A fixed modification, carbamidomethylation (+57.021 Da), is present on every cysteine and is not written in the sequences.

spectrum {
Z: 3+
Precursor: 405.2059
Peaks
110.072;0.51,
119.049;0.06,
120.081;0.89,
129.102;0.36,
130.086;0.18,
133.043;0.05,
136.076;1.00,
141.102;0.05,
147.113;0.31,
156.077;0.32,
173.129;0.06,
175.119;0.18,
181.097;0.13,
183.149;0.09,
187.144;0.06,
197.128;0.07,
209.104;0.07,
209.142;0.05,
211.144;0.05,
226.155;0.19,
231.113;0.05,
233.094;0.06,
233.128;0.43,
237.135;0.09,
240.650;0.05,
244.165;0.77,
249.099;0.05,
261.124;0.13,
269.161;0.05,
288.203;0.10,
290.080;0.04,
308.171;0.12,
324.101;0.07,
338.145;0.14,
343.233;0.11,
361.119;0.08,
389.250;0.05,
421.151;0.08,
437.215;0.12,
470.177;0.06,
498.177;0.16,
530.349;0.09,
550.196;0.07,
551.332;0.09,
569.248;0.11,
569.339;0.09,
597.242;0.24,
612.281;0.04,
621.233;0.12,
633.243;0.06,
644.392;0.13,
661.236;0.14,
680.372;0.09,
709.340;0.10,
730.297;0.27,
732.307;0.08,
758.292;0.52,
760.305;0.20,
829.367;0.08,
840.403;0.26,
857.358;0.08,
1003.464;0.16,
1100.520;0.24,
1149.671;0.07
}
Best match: LPYCEAHVPK - high, 99%
PTMs: only the fixed ones
Theoretical neutral mass: 1212.5961 Da
Mass error: -0.2 ppm
Explained intensity: 55%
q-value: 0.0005
Observed mass: 1212.596 Da
Stretches of unproven order: none
Peak labels:
immonium H 110.072
y1-18 129.102
y1-17 130.086
immonium C(cam) 133.043
immonium Y 136.076
y1 147.113
a2 183.149
b2 211.144
y2-18 226.155
y4^2 240.650
y2 244.165
int. AHV 308.171
int. EAH 338.145
y3 343.233
int. CEA 361.119
int. PYC 421.151
int. EAHV 437.215
int. CEAH 498.177
int. PYCE 550.196
y5 551.332
int. PYCEA 621.233
y6 680.372
int. PYCEAH 758.292
y7 840.403
y8 1003.464
y9 1100.520

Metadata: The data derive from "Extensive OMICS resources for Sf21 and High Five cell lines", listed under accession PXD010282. The study covers Spodoptera frugiperda and Trichoplusia ni. The sample: strain: Sf21; material: cells; extract: tryptic peptides, high pH reversed-phase prefractionated; method: MaxQuant Andromeda peak list, HCD FTMS. Enzyme used for proteolysis: trypsin. Where isotope peaks gave a fragment's charge, it was converted to its singly charged m/z.